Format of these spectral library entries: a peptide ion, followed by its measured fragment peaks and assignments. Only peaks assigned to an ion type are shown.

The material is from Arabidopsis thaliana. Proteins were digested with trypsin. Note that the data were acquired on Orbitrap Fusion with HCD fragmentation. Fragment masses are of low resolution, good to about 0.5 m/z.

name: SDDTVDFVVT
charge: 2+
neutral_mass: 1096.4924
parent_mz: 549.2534
peaks:
  203.0: 43  # b2
  219.2: 100  # y2
  318.2: 36  # y3
  401.2: 74  # b4-H2O
  419.2: 42  # b4
  500.3: 47  # b5-H2O
  518.4: 28  # b5
  633.4: 65  # b6
  780.4: 78  # y7
  781.5: 38  # y7 13C
  861.5: 29  # b8-H2O
  879.5: 38  # b8
Match confidence: 99%

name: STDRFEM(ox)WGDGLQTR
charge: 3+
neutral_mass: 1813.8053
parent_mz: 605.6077
peaks:
  276.2: 14  # y2 or a3
  574.4: 60  # y5
  575.3: 17  # y5 13C
  689.5: 44  # y6
  690.4: 16  # y6 13C
  728.5: 14  # y7-H2O
  736.5: 25  # b6
  746.5: 100  # y7
  747.5: 35  # y7 13C
  814.0: 18  # y13^2
  883.6: 51  # b7
  884.4: 28  # b7 13C
  932.6: 21  # y8
Match confidence: 99%

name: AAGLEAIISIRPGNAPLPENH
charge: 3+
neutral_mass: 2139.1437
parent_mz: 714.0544
peaks:
  270.2: 29  # y2
  285.2: 36  # a4
  313.2: 13  # b4
  442.2: 16  # b5
  496.3: 91  # y4
  497.4: 34  # y4 13C
  513.3: 21  # b6
  609.3: 13  # y5
  701.7: 57  # y13^2
  706.5: 26  # y6
  758.2: 100  # y14^2
  850.4: 58  # y16^2
  914.6: 21  # y17^2
Match confidence: 99%

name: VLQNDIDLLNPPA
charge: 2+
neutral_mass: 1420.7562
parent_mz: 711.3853
peaks:
  213.2: 4  # b2
  284.3: 100  # y3
  341.2: 6  # b3
  398.3: 6  # y4
  455.3: 5  # b4
  553.3: 5  # b5-NH3
  570.4: 6  # b5
  666.4: 6  # b6-NH3
  683.5: 5  # b6
  798.5: 11  # b7
  799.3: 5  # b7 13C
  894.5: 5  # b8-NH3
  911.6: 7  # b8
  912.5: 5  # b8 13C
  1024.7: 4  # b9
Match confidence: 99%